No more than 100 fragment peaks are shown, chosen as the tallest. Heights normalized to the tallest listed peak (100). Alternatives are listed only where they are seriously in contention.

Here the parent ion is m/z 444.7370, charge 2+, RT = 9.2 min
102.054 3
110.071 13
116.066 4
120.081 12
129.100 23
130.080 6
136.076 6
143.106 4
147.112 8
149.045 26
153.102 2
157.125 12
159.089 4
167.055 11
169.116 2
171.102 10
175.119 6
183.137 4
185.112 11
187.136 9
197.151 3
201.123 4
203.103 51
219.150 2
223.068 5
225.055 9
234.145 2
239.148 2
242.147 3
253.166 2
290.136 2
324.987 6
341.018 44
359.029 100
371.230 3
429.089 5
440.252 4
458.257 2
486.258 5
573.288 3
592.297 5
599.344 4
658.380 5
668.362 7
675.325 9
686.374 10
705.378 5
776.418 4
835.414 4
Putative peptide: KLEDLSPS (95%)
Elemental formula: C38H65N9O15
Bonds covered: 4 of 7
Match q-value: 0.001
Stretches of unproven order: K1-E3, P7-S8
Identified fragments: y2 = 203.103, b6 = 686.374, b6-H2O = 668.362, a6 = 658.380, b4 = 486.258, b5 = 599.344, b3 = 371.230, y3 = 290.136

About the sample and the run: Digested with trypsin.